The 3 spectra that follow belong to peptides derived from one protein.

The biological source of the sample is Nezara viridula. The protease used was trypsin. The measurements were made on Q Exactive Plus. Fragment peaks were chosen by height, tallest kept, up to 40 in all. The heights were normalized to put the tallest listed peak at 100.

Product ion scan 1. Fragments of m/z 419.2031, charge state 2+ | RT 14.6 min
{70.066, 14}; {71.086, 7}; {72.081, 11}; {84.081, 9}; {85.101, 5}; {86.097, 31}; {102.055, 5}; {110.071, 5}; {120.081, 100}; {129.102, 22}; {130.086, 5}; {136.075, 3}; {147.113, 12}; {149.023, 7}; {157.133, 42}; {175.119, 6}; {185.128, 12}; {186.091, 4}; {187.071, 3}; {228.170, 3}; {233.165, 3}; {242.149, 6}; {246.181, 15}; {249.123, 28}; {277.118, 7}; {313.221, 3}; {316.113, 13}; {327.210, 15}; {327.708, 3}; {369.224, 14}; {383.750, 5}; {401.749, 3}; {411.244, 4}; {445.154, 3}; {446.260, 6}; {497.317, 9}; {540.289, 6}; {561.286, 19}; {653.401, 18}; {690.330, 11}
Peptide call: FEDAEVK
ID confidence: 0.99
Not ruled out: nothing close
Fragment assignments: y1 +K 147.113; y2 +V 246.181; y4 +AE 446.260; y5 +D 561.286; y6 +E 690.330; b2 +FE 277.118; y1-H2O 129.102; y1-NH3 130.086; y2-H2O 228.170; a2 249.123; int DA 187.071; int EDA 316.113; int EDAE 445.154; immonium V 72.081; immonium K-NH3 84.081; immonium E 102.055; immonium F 120.081

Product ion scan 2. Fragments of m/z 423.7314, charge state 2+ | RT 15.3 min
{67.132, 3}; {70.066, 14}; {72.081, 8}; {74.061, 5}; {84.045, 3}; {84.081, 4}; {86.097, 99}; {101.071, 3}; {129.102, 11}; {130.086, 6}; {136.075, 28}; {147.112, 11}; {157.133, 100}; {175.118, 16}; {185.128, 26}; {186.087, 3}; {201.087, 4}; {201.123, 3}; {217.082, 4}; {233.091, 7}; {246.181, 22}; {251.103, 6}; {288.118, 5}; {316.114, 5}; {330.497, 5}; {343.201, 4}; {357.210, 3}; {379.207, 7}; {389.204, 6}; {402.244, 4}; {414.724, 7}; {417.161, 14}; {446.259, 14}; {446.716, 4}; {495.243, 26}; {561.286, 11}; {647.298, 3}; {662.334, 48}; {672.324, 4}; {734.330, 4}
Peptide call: ALTDAEVK
ID confidence: 0.99
Not ruled out: nothing close
Fragment assignments: y1 +K 147.112; y2 +V 246.181; y4 +AE 446.259; y5 +D 561.286; y6 +T 662.334; b2 +AL 185.128; y1-H2O 129.102; y1-NH3 130.086; y3-H2O 357.210; y7-H2O++ 379.207; a2 157.133; prec-H2O++ 414.724; int AE 201.087; int TD 217.082; int TDA 288.118; int DAE 316.114; int TDAE 417.161; immonium V 72.081; immonium T 74.061; immonium E-H2O 84.045; immonium K-NH3 84.081; immonium L/I 86.097

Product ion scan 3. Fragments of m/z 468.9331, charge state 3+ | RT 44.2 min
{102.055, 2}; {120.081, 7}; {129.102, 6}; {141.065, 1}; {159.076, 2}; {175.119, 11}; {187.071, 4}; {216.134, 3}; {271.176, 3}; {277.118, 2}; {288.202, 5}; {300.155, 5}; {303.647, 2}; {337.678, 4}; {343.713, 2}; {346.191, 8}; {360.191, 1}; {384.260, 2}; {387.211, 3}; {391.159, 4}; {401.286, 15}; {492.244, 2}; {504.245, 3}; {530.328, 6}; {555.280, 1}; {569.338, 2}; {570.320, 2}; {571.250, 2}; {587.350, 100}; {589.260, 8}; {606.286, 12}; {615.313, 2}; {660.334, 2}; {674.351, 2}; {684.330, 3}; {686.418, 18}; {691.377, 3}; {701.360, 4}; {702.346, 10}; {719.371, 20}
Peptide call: SKFENLVGELIR
ID confidence: 0.98
Not ruled out: nothing close
Fragment assignments: y1 +R 175.119; y2 +I 288.202; y3 +L 401.286; y4 +E 530.328; y5 +G 587.350; y6 +V 686.418; y6++ 343.713; b2 +SK 216.134; b4 +FE 492.244; b5 +N 606.286; b5++ 303.647; b6 +L 719.371; b6++ 360.191; y2-NH3 271.176; y3-NH3 384.260; y5-H2O 569.338; y5-NH3 570.320; b5-NH3 589.260; b6-H2O 701.360; b6-NH3 702.346; a6 691.377; int GE-CO 159.076; int GE 187.071; int FE 277.118; int GEL 300.155; int FEN 391.159; int FENL 504.245; immonium E 102.055; immonium F 120.081

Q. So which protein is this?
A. Heat shock 70 kDa protein cognate 5 (NEZAVI_LOCUS8019, A0A9P0MPP5).

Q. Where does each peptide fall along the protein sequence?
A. FEDAEVK (119-125), SKFENLVGELIR (341-352), ALTDAEVK (361-368).

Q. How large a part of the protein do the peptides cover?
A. Sequence coverage: 27/674 residues, 4%.